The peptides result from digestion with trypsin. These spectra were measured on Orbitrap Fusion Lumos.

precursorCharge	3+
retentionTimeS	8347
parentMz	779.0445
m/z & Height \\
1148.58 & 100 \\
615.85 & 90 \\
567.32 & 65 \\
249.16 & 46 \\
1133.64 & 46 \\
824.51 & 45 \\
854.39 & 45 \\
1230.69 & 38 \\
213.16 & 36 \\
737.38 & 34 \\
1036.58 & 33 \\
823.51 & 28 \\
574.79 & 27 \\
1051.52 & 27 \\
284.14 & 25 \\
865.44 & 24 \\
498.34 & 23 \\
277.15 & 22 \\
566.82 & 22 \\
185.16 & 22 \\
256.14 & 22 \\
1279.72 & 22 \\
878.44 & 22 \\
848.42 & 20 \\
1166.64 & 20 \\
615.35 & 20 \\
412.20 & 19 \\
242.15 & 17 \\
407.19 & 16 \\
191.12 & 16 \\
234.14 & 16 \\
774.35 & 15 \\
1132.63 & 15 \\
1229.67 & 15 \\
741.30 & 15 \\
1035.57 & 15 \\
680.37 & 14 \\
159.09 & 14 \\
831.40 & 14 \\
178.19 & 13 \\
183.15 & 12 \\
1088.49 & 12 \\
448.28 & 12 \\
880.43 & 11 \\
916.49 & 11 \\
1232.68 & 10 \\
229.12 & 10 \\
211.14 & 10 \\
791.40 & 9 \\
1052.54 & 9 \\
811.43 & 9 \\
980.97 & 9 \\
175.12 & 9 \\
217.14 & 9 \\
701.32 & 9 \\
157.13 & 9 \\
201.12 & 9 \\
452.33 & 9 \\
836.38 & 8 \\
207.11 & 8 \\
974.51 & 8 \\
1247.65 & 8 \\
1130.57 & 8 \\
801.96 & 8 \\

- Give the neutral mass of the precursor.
  The m/z less the proton mass (1.00728), all multiplied by 3, is 2334.112 Da.

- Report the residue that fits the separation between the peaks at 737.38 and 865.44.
  The peaks are 128.06 apart, matching glutamine (Q) with residue mass 128.06.

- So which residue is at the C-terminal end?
  K, that is, lysine.

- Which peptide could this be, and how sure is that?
  AFC(+57.02)SFQIYAVPWQGTMTLSK - 99%

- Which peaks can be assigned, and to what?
  imm W	159.09
a2	191.12
y2	234.14
internal-PWQ	412.20
y4	448.28
y10^2	574.79
y6	680.37
y7	737.38
b6	741.30
b7-H2O	836.38
y8-NH3	848.42
b7	854.39
y8	865.44
y9	1051.52
b9	1088.49
y10-H2O	1130.57
y10	1148.58
y11	1247.65

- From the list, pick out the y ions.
  y2, y4, y6, y7, y8, y9, y10 and y11.